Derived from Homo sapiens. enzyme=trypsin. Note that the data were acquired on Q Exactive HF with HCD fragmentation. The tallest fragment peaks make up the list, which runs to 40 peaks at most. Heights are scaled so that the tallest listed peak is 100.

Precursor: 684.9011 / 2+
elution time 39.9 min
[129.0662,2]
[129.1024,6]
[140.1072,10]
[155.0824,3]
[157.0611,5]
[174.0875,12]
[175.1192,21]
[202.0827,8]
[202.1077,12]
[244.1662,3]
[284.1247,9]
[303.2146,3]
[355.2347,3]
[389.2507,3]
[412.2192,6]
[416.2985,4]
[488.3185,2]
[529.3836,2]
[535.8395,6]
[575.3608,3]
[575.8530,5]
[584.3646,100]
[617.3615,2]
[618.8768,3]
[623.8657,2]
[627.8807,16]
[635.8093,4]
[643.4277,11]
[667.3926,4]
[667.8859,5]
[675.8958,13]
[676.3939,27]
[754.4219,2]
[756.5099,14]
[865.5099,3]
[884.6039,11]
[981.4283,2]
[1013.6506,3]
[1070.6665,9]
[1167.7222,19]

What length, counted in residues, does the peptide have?
Residue count: 12.

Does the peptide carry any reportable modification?
No, none.

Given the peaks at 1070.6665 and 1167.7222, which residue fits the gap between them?
The distance between the peaks is 97.0557, which fits the residue mass of proline (P), 97.0528.

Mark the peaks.
175.1192 y1 +R, 303.2146 y2 +K, 416.2985 y3 +L, 529.3836 y4 +L, 643.4277 y5 +N, 756.5099 y6 +I, 884.6039 y7 +K, 1013.6506 y8 +E, 1070.6665 y9 +G, 535.8395 y9^2, 1167.7222 y10 +P, 584.3646 y10^2, 627.8807 y11^2 +S, 202.0827 b2 +NS, 575.3608 y10-H2O^2, 575.8530 y10-NH3^2, 618.8768 y11-H2O^2, 174.0875 a2, 675.8958 p-H2O^2, 676.3939 p-NH3^2, 155.0824 internal PG, 284.1247 internal PGE, 412.2192 internal PGEK

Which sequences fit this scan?
1. NSPGEKINLLKR (0.99)

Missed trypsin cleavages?
The missed-cleavage count is 2, with no cut after K6 and K11.

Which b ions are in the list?
b2.